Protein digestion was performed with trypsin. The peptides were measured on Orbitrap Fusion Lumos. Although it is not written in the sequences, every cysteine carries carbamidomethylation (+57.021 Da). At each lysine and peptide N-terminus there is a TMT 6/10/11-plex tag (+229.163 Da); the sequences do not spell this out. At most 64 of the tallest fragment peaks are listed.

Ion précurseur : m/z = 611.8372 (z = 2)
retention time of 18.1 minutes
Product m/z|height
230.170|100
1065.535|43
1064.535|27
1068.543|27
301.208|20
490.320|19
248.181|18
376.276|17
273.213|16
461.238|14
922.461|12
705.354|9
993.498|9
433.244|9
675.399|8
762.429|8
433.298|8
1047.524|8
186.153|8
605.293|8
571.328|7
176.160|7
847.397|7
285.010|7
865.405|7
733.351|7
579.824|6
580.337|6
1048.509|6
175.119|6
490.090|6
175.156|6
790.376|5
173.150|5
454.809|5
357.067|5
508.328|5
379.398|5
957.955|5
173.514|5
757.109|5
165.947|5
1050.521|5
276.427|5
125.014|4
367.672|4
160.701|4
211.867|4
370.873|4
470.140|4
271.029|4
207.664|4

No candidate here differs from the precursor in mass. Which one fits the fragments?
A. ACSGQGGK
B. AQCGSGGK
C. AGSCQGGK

Answer A: ACSGQGGK.

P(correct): 99%
Marked peaks:
| m/z | ion |
|---|---|
| 230.170 | whole tag |
| 301.208 | b(1)+ |
| 490.320 | y(3)+ |
| 376.276 | y(1)+ |
| 273.213 | a(1)+ |
| 461.238 | b(2)+ |
| 922.461 | y(7)+ |
| 705.354 | a(5)+ |
| 433.244 | a(2)+ |
| 675.399 | y(5)+ |
| 762.429 | y(6)+ |
| 433.298 | y(2)+ |
| 605.293 | b(4)+ |
| 847.397 | b(7)+ |
| 733.351 | b(5)+ |
| 790.376 | b(6)+ |